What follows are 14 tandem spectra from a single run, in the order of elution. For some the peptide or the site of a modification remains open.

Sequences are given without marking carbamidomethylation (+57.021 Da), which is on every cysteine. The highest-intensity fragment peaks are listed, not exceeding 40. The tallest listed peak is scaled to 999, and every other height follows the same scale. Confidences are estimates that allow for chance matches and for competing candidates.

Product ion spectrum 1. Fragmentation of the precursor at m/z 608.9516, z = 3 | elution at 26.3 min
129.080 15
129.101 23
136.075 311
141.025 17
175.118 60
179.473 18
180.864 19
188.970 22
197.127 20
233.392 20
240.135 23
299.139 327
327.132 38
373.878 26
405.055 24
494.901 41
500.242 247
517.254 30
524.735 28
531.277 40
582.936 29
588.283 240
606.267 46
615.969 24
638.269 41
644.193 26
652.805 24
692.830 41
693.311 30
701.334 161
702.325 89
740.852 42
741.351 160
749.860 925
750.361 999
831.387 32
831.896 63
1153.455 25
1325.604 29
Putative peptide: YYPPREEETNEIER (90%)
Mods: none
Theoretical neutral mass: 1823.8326 Da
Share of listed intensity explained: 77%
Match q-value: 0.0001
Organism: Homo sapiens
Identified fragments:
136.075  immonium Y
175.118  y1
299.139  a2
327.132  b2
500.242  y12+++
652.805  y10++
701.334  y11++
740.852  y12-H2O++
741.351  y12-NH3++
749.860  y12++
750.361  y12++ isotope
831.387  y13++
831.896  y13++ isotope

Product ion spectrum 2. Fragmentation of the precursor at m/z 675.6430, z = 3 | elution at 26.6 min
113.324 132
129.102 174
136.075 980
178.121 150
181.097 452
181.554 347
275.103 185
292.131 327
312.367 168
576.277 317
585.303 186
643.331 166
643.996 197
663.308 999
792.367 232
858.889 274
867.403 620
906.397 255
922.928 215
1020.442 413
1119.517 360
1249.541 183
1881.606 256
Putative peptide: YQDIEKEVNNESGESQR (90%)
Mods: none
Theoretical neutral mass: 2023.9083 Da
Share of listed intensity explained: 60%
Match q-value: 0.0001
Organism: Homo sapiens
Identified fragments:
136.075  immonium Y
275.103  b2-NH3
292.131  b2
576.277  y5
663.308  y6
858.889  y15-NH3++
867.403  y15++
906.397  y8
922.928  y16-NH3++
1020.442  y9

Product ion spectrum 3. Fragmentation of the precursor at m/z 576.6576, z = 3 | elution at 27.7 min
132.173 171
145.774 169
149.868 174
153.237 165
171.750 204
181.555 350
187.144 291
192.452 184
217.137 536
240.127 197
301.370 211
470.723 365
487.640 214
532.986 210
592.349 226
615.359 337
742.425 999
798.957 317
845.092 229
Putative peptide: MLVQRKDELLQQAR (60%)
Identified fragments:
217.137  a2
615.359  y5
742.425  y12++
798.957  y13++

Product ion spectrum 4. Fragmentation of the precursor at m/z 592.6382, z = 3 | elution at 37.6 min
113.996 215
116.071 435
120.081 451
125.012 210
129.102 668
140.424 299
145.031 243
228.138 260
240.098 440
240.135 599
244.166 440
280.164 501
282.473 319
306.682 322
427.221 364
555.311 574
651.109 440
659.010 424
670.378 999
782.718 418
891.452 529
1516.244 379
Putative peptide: KTLPSGCFNTPSIEKP (90%)
Mods: only the fixed ones
Theoretical neutral mass: 1774.8924 Da
Share of listed intensity explained: 40%
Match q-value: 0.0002
Organism: Homo sapiens
Identified fragments:
116.071  y1
120.081  immonium F
244.166  y2
427.221  int PSIE
555.311  y5-H2O
670.378  y6
891.452  b8

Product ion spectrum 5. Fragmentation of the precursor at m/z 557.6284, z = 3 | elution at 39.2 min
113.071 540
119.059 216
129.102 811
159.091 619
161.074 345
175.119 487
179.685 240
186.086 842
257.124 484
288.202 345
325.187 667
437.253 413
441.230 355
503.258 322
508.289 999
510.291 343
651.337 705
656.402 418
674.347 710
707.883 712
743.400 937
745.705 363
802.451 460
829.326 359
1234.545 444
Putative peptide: ANALEEQLKEQELR (99%)
Mods: none
Theoretical neutral mass: 1669.8635 Da
Share of listed intensity explained: 43%
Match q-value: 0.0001
Organism: Homo sapiens
Identified fragments:
175.119  y1
186.086  b2
257.124  b3
288.202  y2
651.337  y10++
674.347  y5
707.883  y11++
743.400  y12++
802.451  y6

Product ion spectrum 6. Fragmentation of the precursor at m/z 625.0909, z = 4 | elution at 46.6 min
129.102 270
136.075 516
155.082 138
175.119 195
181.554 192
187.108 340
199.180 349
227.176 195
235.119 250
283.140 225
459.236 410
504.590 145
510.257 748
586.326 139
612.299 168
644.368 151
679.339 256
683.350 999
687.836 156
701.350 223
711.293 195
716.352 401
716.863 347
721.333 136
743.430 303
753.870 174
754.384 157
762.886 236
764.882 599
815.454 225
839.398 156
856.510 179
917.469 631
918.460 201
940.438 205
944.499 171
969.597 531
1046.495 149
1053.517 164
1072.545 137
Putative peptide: ILVKSLSLDPGQSLEPHPEGPQR (90%)
Mods: none
Theoretical neutral mass: 2496.3336 Da
Share of listed intensity explained: 56%
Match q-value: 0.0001
Organism: Homo sapiens
Identified fragments:
155.082  int PG
175.119  y1
199.180  a2
227.176  b2
235.119  int PH
283.140  int PGQ
459.236  y8++
510.257  y14+++
612.299  int PGQSLE
679.339  y12-NH3++
683.350  y6
687.836  y12++
716.352  y13++
764.882  y14++
917.469  y8
969.597  b9
1046.495  y9

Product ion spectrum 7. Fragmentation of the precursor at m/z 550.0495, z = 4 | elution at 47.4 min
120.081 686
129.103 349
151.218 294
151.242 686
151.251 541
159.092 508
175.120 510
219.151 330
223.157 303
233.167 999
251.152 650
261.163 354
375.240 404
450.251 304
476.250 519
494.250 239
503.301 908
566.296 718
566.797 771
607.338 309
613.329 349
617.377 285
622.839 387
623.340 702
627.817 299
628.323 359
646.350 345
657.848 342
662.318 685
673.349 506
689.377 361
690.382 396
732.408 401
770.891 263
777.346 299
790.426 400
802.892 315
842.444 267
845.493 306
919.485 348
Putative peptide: LFVGAENHVASLNLDNISKR (90%)
Mods: none
Theoretical neutral mass: 2196.1651 Da
Share of listed intensity explained: 27%
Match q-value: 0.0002
Organism: Homo sapiens
Identified fragments:
120.081  immonium F
175.120  y1
233.167  a2
261.163  b2
607.338  y11-NH3++
613.329  y17+++
617.377  y5
646.350  y18+++
732.408  y6
845.493  y7
919.485  y17++

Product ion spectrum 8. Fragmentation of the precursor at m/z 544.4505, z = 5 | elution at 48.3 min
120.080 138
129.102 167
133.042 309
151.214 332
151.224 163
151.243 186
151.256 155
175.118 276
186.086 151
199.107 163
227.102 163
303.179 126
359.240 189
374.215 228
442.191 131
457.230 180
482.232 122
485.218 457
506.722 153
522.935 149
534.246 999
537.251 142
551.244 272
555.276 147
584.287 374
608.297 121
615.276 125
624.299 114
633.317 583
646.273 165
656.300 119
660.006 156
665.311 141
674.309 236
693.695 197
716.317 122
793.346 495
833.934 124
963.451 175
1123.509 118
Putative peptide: CGPGLVCASQAAGAAPEGTGLCVCAQR (90%)
Mods: only the fixed ones
Theoretical neutral mass: 2717.2142 Da
Share of listed intensity explained: 58%
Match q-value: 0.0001
Organism: Homo sapiens
Identified fragments:
133.042  a1
175.118  y1
199.107  int PE-CO
227.102  int PE
303.179  y2
374.215  y3
442.191  int PEGTG
482.232  y8++
485.218  b5
534.246  y4
555.276  int PEGTGL
584.287  b6
633.317  y5
665.311  y12-H2O++
674.309  y12++
793.346  y6
963.451  y8

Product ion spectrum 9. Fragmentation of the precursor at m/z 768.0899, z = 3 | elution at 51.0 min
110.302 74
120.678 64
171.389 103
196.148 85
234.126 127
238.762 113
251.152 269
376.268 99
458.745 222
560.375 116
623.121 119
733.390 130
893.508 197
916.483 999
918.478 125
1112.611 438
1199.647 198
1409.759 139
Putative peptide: LHCLKLQPLSPVPSDIEISR (90%)
Mods: only the fixed ones
Theoretical neutral mass: 2301.2515 Da
Share of listed intensity explained: 68%
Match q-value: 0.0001
Organism: Homo sapiens
Identified fragments:
251.152  b2
458.745  y8++
893.508  b7
916.483  y8
1112.611  y10
1199.647  y11
1409.759  y13

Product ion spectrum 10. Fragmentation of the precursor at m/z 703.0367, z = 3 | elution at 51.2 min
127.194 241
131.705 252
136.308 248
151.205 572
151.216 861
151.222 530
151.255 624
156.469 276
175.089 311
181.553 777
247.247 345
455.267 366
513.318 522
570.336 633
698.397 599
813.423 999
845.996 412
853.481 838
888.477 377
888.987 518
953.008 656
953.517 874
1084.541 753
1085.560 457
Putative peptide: MAESLRIPEGPIDQGPAIGR (90%)
Mods: none
Theoretical neutral mass: 2106.0892 Da
Share of listed intensity explained: 44%
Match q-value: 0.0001
Organism: Homo sapiens
Identified fragments:
175.089  a2
513.318  y5
570.336  y6
698.397  y7
813.423  y8
888.477  y17++
953.008  y18++
953.517  y18++ isotope
1084.541  b10

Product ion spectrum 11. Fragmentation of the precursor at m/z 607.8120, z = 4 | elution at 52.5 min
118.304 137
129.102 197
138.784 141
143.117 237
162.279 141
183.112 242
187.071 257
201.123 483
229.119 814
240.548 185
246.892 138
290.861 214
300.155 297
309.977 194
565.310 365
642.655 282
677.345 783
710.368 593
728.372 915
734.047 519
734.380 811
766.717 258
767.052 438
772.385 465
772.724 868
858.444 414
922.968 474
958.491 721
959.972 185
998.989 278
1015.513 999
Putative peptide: IDAVNAETIREVCTKYIYNR (90%)
Mods: only the fixed ones
Theoretical neutral mass: 2427.2216 Da
Share of listed intensity explained: 75%
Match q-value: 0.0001
Organism: Homo sapiens
Identified fragments:
187.071  int DA
201.123  a2
229.119  b2
300.155  b3
565.310  y4
677.345  y16+++
710.368  y17+++
728.372  y5
734.047  y18+++
734.380  y18+++ isotope
772.385  y19+++
772.724  y19+++ isotope
858.444  y13++
922.968  y14++
958.491  y15++
1015.513  y16++

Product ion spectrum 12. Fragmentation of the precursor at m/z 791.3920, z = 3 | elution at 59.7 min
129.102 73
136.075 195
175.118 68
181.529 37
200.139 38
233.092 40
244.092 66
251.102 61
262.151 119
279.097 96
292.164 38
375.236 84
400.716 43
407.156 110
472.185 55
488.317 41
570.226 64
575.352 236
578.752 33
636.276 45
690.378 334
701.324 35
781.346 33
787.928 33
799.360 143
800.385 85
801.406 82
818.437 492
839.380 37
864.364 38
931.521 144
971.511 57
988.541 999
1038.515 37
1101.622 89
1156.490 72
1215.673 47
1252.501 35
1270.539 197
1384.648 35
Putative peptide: YDQYKTPMENIGLQDSLLSR selected as M+1 (90%)
Mods: none
Theoretical neutral mass: 2370.1526 Da
Share of listed intensity explained: 87%
Identified fragments:
136.075  immonium Y
175.118  y1
244.092  int DQ
251.102  a2
262.151  y2
279.097  b2
292.164  int YK
375.236  y3
400.716  y7-H2O++
407.156  b3
472.185  int PMEN
488.317  y4
575.352  y5
578.752  b9++
690.378  y6
781.346  b6-H2O
799.360  b6
801.406  y7-NH3
818.437  y7
931.521  y8
971.511  y9-NH3
988.541  y9
1038.515  y18-NH3++
1101.622  y10
1156.490  b9
1215.673  y11
1270.539  b10

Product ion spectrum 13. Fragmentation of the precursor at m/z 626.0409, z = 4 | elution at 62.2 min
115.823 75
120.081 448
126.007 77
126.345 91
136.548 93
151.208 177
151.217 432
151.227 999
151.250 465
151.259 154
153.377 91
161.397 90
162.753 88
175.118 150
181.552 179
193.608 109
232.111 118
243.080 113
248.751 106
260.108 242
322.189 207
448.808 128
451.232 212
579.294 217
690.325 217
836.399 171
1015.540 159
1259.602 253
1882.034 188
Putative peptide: VCFPERILEDSGFDEQQEFR (90%)
Mods: only the fixed ones
Theoretical neutral mass: 2500.1329 Da
Share of listed intensity explained: 40%
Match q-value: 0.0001
Organism: Homo sapiens
Identified fragments:
120.081  immonium F
175.118  y1
232.111  a2
260.108  b2
322.189  y2
451.232  y3
579.294  y4
690.325  y5-NH3
836.399  y6
1015.540  b8
1259.602  b10

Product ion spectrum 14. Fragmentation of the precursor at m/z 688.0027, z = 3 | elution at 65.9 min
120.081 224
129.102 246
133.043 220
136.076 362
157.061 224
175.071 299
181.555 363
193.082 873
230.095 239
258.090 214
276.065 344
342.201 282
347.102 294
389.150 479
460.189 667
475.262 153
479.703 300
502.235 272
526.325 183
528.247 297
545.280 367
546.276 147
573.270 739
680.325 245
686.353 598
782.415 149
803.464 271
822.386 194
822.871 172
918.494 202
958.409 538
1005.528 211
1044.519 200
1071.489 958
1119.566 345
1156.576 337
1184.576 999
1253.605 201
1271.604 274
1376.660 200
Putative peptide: LACDLLPCNSDLRDLLSS (99%)
Mods: only the fixed ones
Theoretical neutral mass: 2060.9871 Da
Share of listed intensity explained: 47%
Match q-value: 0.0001
Organism: Homo sapiens
Identified fragments:
133.043  immonium C(cam)
175.071  y2-H2O
193.082  y2
347.102  int ACD
389.150  int CDL
460.189  b4
502.235  int CDLL
545.280  a5
573.270  b5
680.325  y12-NH3++
686.353  b6
803.464  y7
822.386  b14++
918.494  y8
1005.528  y9
1119.566  y10
1376.660  y12

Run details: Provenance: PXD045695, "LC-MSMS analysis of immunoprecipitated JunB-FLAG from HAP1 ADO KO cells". The origin of the sample is Homo sapiens. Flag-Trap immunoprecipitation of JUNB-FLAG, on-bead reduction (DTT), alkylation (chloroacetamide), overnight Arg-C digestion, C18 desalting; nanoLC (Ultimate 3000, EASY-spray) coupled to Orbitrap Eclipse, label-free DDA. The sample: strain: HAP1; material: cells; genotype: ADO knockout, transfected with JUNB-FLAG plasmid; health: chronic myelogenous leukemia derived cell line; treatment: non-targeting control siRNA; dose: 25 nM siRNA; medium: IMDM; extract: JUNB-FLAG immunoprecipitation (Flag-Trap), Arg-C digest. Spectra were recorded on Orbitrap Eclipse using HCD fragmentation.